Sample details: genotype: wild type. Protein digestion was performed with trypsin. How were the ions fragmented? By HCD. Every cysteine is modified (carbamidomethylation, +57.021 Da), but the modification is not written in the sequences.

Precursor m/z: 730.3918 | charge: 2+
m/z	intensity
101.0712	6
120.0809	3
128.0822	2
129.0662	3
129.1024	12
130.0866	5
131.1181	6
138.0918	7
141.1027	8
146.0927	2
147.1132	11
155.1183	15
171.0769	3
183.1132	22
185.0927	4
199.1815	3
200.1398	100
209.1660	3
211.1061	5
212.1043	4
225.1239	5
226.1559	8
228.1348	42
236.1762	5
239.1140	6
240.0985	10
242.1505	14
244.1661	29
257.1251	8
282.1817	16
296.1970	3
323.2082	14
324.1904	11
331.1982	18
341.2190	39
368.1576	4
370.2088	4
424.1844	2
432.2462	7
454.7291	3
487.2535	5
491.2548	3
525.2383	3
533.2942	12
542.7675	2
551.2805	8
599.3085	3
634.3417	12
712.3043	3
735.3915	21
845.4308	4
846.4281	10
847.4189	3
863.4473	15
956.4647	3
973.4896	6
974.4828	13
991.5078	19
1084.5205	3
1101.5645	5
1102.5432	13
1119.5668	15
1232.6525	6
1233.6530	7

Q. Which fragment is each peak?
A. 147.1132: y1 | 244.1661: y2 | 331.1982: y3 | 432.2462: y4 | 533.2942: y5 | 634.3417: y6 | 735.3915: y7 | 863.4473: y8 | 991.5078: y9 | 1119.5668: y10 | 1232.6525: y11 | 228.1348: b2 | 341.2190: b3 | 129.1024: y1-H2O | 130.0866: y1-NH3 | 226.1559: y2-H2O | 845.4308: y8-H2O | 846.4281: y8-NH3 | 973.4896: y9-H2O | 974.4828: y9-NH3 | 487.2535: y9-H2O²⁺ | 1101.5645: y10-H2O | 1102.5432: y10-NH3 | 551.2805: y10-H2O²⁺ | 211.1061: b2-NH3 | 323.2082: b3-H2O | 324.1904: b3-NH3 | 200.1398: a2 | 185.0927: internal-SP | 242.1505: internal-LQ | 257.1251: internal-QQ | 370.2088: internal-LQQ | 101.0712: imm Q | 1233.6530: y11+i

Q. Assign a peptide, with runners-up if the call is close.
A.
- NLLQQQTTTTSPK, probability 0.99

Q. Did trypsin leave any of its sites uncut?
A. Zero missed sites.

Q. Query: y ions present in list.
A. y1, y2, y3, y4, y5, y6, y7, y8, y9, y10 and y11.